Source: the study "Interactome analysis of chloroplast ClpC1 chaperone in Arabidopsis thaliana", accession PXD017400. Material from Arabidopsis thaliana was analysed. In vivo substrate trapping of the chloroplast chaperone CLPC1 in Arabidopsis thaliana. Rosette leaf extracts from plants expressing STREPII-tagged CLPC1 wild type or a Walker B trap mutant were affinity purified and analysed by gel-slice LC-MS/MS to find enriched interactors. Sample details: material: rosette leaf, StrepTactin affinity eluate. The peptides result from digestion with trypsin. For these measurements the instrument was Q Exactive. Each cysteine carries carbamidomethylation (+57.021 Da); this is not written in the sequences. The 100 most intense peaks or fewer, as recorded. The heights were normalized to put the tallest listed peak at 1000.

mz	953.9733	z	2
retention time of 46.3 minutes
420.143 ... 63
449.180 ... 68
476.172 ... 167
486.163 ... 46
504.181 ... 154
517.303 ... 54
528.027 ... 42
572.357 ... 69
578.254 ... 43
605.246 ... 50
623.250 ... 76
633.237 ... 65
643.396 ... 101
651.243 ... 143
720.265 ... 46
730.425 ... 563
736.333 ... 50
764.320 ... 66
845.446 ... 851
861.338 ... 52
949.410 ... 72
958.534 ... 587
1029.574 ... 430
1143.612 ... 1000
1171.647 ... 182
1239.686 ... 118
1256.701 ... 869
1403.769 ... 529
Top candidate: SDDWFLNALN(+0.98)SAGLLNR
Reliability: very high, 99%
PTMs: deamidation on N10
Formula: C84H127N23O28
Error: +5.2 ppm
Share of listed intensity explained: 89%
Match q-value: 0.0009
What each peak is:
- y5, 572.36
- y6, 643.40
- y7, 730.43
- y8, 845.45
- y9, 958.53
- y10, 1029.57
- y11, 1143.61
- y12, 1256.70
- y13, 1403.77
- b4, 504.18
- b5, 651.24
- b6, 764.32
- b8, 949.41
- y12-NH3, 1239.69
- b4-H2O, 486.16
- b5-H2O, 633.24
- b7-NH3, 861.34
- a5, 623.25
- a6, 736.33